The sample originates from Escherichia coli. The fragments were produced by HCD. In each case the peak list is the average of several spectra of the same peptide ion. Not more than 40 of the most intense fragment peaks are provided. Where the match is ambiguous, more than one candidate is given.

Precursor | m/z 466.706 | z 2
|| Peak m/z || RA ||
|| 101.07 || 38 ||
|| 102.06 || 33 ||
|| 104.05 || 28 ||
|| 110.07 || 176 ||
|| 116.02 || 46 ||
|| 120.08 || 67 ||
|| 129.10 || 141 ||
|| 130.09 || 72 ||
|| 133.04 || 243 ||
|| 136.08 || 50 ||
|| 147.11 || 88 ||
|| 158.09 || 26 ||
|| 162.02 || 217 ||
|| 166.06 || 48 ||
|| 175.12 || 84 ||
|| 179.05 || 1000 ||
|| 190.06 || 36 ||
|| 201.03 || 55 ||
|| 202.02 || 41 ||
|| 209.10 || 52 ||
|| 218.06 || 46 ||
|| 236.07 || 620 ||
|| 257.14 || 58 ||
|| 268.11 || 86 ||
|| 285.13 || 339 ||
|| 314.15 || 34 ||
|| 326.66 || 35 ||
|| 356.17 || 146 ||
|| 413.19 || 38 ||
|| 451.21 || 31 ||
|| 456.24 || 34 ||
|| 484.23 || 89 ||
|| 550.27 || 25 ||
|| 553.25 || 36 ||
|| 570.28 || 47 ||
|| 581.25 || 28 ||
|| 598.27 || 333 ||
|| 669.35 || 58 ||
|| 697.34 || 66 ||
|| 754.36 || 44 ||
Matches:
- FHAGANVGC[Carbamidomethyl] 0.99
Molecular formula: C39H57N13O12S; Monoisotopic mass: 931.3970 Da; Bonds covered: 7 of 8; Source protein: Large ribosomal subunit protein bL27 (rpmA, P0A7L8); Position in protein: 45-53; Organism: Escherichia coli; Order not shown by the fragments: F1-H2
Fragment matches:
  110.07 imm. H
  120.08 imm. F
  133.04 imm. C(cam)
  179.05 y1
  209.10 int HA
  218.06 y2-H2O
  236.07 y2
  257.14 a2
  285.13 b2
  314.15 int AGAN
  356.17 b3
  413.19 b4
  456.24 a5
  484.23 b5
  570.28 a6
  581.25 b6-NH3
  598.27 b6
  669.35 a7
  697.34 b7
  754.36 b8